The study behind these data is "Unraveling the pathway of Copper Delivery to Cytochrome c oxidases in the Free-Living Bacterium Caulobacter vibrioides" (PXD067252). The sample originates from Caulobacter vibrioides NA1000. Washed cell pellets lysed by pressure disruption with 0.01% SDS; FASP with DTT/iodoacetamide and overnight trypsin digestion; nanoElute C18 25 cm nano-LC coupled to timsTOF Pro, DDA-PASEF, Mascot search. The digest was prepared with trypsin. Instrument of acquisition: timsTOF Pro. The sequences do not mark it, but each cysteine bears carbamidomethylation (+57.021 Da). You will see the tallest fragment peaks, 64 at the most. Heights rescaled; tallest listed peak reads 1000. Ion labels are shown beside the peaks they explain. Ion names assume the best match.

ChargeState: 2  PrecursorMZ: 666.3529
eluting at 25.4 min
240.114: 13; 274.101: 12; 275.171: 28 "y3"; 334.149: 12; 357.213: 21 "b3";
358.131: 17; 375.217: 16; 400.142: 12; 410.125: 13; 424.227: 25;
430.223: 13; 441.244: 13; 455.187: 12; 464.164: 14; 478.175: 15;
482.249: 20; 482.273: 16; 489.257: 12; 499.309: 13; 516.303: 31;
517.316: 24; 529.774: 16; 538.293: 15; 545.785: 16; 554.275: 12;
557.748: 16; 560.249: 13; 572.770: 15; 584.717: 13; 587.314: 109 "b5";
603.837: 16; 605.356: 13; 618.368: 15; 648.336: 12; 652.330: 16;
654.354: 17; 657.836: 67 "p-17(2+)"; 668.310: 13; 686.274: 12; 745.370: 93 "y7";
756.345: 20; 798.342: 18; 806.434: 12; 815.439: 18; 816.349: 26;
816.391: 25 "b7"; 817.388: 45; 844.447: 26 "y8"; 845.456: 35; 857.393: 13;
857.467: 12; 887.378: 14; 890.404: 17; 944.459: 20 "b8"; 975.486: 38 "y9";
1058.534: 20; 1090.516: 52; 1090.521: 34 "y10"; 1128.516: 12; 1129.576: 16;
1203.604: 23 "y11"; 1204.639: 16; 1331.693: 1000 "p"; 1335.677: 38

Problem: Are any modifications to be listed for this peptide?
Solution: No modification to report.

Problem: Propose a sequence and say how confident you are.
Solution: KIDMVNDQLAGK [0.99]

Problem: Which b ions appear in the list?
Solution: b3, b5, b7 and b8.